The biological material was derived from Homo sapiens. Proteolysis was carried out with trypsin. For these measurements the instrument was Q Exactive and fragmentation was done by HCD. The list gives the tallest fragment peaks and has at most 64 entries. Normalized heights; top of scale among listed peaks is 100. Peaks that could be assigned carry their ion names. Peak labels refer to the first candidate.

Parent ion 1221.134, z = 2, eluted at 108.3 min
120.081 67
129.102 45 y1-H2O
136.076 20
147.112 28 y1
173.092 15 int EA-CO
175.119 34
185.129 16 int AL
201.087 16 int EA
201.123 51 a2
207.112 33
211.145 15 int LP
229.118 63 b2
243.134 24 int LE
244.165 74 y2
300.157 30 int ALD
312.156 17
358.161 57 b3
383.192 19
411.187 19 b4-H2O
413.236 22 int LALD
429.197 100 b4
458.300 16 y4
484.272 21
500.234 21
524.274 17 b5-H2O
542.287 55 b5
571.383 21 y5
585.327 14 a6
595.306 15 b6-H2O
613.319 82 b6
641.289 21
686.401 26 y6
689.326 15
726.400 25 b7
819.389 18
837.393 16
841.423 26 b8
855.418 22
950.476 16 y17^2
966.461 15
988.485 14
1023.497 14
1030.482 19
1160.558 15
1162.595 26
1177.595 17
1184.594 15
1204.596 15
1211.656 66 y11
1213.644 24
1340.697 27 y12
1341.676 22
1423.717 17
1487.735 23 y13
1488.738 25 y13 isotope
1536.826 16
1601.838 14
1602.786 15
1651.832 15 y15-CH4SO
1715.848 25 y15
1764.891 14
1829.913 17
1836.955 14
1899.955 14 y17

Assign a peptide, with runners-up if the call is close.
N(deam)LEALALDLM(ox)EPEQ(deam)AVDLTLPK (98%)

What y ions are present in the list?
y1, y2, y4, y5, y6, y11, y12, y13, y15 and y17.

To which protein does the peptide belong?
X-ray repair cross-complementing protein 6 (XRCC6, P12956), residues 489 to 510.

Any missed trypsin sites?
No site was missed.